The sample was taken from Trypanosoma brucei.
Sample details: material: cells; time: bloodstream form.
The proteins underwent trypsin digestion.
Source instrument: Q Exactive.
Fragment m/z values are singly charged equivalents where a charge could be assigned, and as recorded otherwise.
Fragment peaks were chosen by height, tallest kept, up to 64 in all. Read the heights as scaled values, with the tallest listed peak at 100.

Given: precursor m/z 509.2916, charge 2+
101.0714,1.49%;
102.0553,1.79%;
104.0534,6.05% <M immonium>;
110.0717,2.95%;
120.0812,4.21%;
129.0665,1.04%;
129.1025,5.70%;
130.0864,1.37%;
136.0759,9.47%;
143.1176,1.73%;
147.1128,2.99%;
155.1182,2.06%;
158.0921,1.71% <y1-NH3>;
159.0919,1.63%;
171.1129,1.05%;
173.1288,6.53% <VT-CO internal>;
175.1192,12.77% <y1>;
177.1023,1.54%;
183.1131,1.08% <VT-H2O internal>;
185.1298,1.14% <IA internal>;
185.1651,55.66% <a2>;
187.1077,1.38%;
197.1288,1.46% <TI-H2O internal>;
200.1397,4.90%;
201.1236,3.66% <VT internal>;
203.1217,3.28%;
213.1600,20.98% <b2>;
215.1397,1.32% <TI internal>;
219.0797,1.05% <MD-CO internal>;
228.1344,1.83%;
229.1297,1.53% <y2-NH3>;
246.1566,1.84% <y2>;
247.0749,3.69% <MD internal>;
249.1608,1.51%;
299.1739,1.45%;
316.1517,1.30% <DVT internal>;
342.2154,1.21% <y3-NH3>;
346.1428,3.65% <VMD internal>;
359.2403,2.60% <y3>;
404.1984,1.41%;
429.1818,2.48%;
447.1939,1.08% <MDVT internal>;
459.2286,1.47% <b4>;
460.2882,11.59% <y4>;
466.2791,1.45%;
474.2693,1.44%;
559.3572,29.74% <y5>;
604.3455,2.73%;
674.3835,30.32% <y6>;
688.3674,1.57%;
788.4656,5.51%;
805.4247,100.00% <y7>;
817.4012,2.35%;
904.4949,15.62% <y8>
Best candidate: IVMDVTIAR
ID confidence: 99%
Theoretical neutral mass: 1016.5689 Da
Intensity explained: 82%
Cleavages seen: 8 of 8
Protein: 40S ribosomal protein S17, putative (Tb11.01.3675, Q382Z8)
Precursor neutral mass: 1016.569 Da
Order not shown by the fragments: none